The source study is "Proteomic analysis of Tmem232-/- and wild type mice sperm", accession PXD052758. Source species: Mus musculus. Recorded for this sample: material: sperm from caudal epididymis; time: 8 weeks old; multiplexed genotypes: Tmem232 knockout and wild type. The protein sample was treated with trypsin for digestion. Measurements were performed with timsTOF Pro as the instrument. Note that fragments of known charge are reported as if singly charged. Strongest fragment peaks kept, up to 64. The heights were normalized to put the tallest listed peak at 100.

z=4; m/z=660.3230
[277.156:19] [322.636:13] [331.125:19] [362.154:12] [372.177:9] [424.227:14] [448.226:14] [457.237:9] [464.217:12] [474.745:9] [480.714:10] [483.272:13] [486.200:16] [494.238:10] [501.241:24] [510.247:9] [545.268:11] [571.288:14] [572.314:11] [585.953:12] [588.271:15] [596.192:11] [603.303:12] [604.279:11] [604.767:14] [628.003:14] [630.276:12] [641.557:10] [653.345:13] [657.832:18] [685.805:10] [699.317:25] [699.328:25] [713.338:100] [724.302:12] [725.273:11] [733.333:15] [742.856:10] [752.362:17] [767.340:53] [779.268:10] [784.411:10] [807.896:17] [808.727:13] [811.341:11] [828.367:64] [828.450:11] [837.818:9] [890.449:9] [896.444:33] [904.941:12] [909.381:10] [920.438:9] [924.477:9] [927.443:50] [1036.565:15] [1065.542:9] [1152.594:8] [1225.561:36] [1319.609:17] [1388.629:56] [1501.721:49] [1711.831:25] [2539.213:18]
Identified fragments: 277.156 [internal-LY] | 331.125 [internal-SQD] | 424.227 [b4-H2O] | 448.226 [y6 2+] | 464.217 [b8 2+] | 486.200 [internal-PC(cam)ID] | 501.241 [y3] | 571.288 [y13 3+] | 604.279 [y9-H2O 2+] | 604.767 [y9-NH3 2+] | 630.276 [y4] | 685.805 [y10-H2O 2+] | 699.328 [b6] | 713.338 [b18 3+] | 742.856 [y11-NH3 2+] | 767.340 [y5] | 807.896 [y12 2+] | 808.727 [y19 3+] | 904.941 [y14-H2O 2+] | 927.443 [b8] | 1225.561 [y9] | 1388.629 [y10] | 1501.721 [y11] | 1711.831 [y13] | 2539.213 [y20]
Leading candidate: VDARPC(cam)IDPLLYSQDKHEYYR (prob. 99%)
Modified residues: carbamidomethylation on C6; Chemical formula: C117H176N32O36S; Precursor error: -0.6 ppm; Matched intensity: 55%; Backbone bonds with an ion: 12 of 20; Species: Mus musculus; Measured neutral mass: 2637.263 Da; Stretches of unproven order: A3-C6, I7-D8, S13-D15, Y19-R21